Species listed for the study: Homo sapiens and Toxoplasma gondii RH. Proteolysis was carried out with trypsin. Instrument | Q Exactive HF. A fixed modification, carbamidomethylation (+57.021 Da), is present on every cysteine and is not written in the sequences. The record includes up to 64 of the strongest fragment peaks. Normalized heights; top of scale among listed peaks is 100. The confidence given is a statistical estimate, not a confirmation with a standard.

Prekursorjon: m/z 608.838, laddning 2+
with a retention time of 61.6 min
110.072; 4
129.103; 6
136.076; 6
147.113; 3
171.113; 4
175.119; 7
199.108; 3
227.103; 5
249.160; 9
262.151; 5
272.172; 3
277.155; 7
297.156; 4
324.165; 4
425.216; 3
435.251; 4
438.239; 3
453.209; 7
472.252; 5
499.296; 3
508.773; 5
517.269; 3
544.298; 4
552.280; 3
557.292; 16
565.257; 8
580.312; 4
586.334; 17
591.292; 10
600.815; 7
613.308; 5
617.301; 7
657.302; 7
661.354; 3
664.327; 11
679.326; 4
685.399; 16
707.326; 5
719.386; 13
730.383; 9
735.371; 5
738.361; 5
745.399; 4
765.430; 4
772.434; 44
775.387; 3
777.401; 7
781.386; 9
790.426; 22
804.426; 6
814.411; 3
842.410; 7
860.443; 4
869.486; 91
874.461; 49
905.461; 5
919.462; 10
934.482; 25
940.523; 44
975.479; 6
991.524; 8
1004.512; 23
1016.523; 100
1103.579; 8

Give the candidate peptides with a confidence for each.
{"IYAPSVSVQPR": "secure, 99%"}

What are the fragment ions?
y1: 175.119
y2: 272.172
y4: 499.296
y5: 586.334
y6: 685.399
y7: 772.434
y8: 869.486
y8 2+: 435.251
y9: 940.523
y10: 1103.579
b2: 277.155
a2: 249.160
immonium Y: 136.076

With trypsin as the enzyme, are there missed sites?
Missed sites: 0.